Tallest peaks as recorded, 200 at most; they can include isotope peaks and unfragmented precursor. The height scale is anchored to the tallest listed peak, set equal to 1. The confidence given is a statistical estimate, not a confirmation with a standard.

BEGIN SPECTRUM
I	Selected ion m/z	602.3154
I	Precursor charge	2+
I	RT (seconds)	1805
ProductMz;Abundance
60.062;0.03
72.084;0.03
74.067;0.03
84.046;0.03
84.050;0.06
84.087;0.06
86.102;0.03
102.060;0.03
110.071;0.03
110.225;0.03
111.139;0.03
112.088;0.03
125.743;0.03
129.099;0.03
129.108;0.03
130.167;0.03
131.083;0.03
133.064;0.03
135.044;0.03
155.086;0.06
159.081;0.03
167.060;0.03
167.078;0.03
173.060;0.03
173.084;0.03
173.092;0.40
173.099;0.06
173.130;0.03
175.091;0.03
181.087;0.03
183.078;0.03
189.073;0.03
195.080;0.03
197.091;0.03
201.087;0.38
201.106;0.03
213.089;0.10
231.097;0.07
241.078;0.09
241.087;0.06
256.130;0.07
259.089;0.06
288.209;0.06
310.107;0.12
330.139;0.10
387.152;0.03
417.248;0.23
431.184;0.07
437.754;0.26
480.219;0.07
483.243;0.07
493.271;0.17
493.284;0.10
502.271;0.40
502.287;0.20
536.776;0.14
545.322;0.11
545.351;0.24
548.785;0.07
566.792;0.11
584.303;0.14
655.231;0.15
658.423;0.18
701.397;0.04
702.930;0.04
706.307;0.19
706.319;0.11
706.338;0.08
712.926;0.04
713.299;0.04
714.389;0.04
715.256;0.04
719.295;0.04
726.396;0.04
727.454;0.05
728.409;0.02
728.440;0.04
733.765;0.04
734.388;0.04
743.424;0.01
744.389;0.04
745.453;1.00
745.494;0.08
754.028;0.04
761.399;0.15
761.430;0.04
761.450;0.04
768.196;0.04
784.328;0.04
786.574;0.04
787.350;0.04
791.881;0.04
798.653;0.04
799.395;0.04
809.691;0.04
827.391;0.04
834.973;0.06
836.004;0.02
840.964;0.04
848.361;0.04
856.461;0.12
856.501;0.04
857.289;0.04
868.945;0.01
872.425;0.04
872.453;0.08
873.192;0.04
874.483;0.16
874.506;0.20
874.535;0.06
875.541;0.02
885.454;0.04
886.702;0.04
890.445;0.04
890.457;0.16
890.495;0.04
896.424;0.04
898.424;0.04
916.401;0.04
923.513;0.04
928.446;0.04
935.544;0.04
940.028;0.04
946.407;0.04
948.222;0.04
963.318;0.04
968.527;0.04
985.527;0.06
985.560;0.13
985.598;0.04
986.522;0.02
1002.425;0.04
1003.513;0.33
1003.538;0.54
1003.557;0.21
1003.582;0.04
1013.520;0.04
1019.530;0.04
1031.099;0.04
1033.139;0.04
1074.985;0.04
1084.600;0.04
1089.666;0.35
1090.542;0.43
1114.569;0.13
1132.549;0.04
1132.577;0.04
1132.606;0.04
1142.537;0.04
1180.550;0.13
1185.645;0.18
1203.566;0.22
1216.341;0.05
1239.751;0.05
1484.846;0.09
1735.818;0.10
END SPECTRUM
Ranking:
  AEEESLKERL (99%)
Formula: C50H86N14O20 | Monoisotopic mass: 1202.6143 Da | Precursor mass error: +1.6 ppm | Measured neutral mass: 1202.616 Da
Labelled peaks:
y6 745.453
y8 1003.538
y8²⁺ 502.271
a2 173.092
b2 201.087
y7²⁺ 437.754
y4 545.351
y3 417.248
y7 874.506
y5 658.423
y8-H2O²⁺ 493.271
b9²⁺ 536.776
y9-H2O 1114.569
y9²⁺ 566.792
y8-H2O 985.527
y6-H2O 727.454
y9 1132.577
y7-H2O 856.501
b8-H2O 898.424
y6-NH3 728.440
b2-H2O 183.078
Imm-R-NH3 112.088
y8-H2O M+1 986.522

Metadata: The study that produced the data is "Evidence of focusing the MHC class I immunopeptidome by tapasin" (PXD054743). Organism(s): Homo sapiens. Sample details: strain: LCL 721.220; material: B-lymphoblast cell line; genotype: HLA-B*44:05 with tapasin; extract: MHC class I immunoaffinity purified peptides, acid eluted; fraction: 2. Data were acquired on peptides that had not been treated with a protease. The data come from TripleTOF 5600.